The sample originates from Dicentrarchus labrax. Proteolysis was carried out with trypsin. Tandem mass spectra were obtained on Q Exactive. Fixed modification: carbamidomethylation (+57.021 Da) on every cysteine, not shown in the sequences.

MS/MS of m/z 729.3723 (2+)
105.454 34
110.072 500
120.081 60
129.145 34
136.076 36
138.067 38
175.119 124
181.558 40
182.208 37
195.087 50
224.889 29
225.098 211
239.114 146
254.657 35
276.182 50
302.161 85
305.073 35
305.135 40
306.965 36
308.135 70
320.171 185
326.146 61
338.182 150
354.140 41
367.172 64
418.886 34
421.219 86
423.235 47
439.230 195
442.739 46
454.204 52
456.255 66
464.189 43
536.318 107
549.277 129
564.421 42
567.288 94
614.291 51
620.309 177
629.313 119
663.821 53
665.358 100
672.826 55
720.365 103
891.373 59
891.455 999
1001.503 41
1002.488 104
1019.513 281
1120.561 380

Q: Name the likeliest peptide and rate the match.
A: ISHTQPEEITFR
Est. probability: 99%

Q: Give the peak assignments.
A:
Imm-H 110.072
Imm-F 120.081
y1 175.119
internal-SH 225.098
internal-HT 239.114
internal-SHT-18 308.135
b3-18 320.171
internal-SHT 326.146
b3 338.182
internal-HTQ 367.172
b4-18 421.219
y3 423.235
b4 439.230
internal-SHTQ 454.204
y4 536.318
b5-18 549.277
b5 567.288
y10-18^2+ 620.309
y10^2+ 629.313
y11-18^2+ 663.821
y5 665.358
y11^2+ 672.826
precursor-18^2+ 720.365
y7 891.455
y8-18 1001.503
y8-17 1002.488
y8 1019.513
y9 1120.561

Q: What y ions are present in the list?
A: y1, y3, y4, y5, y7, y8, y9, y10 and y11.

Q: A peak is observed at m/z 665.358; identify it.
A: The ion observed at m/z 665.358 is y5. It represents the last 5 residues (EITFR), charge 1+.